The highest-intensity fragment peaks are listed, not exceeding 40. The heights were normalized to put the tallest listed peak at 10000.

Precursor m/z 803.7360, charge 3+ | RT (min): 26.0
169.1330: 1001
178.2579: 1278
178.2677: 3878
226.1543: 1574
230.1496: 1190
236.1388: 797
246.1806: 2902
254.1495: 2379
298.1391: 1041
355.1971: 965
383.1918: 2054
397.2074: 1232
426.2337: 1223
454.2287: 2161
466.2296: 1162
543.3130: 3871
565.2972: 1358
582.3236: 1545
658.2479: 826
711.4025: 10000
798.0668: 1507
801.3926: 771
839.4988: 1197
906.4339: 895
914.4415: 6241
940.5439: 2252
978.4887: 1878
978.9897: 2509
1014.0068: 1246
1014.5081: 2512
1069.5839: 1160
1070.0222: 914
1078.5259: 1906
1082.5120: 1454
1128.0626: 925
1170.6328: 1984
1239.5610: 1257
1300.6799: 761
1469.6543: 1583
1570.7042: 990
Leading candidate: DDEILKVQTKEDGDVFMWLK, uncertain, 60%
Precursor neutral mass: 2408.186 Da
Matched peaks: 1170.63 b10; 978.49 y8-NH3; 798.07 prec-NH3^3; 1239.56 y10

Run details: Protease for the digest: trypsin. Instrument: Orbitrap Fusion Lumos, HCD.